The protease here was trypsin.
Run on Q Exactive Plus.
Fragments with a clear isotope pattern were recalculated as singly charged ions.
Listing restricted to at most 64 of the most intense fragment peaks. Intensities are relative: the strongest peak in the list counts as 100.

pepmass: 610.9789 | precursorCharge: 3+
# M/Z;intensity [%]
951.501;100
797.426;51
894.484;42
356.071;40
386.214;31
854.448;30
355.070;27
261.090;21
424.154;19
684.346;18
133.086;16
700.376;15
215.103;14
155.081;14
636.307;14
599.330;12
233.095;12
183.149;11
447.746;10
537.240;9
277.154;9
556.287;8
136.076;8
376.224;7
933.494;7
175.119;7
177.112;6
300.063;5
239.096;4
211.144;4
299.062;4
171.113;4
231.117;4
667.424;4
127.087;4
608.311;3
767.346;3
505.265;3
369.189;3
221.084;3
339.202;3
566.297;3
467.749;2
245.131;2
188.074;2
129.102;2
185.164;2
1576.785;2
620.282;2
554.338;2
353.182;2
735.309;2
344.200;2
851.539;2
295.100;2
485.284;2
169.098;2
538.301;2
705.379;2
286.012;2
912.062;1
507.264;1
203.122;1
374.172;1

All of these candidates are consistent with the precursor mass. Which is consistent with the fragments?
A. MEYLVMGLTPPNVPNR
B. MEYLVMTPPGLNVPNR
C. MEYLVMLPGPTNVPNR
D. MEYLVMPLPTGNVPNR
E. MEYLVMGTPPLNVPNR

C
Matched b and y ions by option: 11 for A, 9 for B, 13 for C, 10 for D and 9 for E.

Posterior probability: 99%
What each peak is: 951.501 y9, 797.426 y7, 386.214 y3, 854.448 y8, 261.090 b2, 424.154 b3, 700.376 y6, 155.081 int(PG), 636.307 b5, 599.330 y5, 233.095 a2, 183.149 int(LP-CO), 537.240 b4, 277.154 int(YL), 136.076 imm. Y, 376.224 int(YLV), 933.494 y9-H2O, 175.119 y1, 211.144 int(LP), 231.117 int(VM), 127.087 int(PG-CO), 608.311 a5, 767.346 b6, 505.265 int(EYLV), 369.189 y3-NH3, 566.297 int(PGPTNV), 245.131 int(ML), 353.182 int(PGPT), 344.200 int(LVM), 485.284 y4, 507.264 int(YLVM), 203.122 int(VM-CO)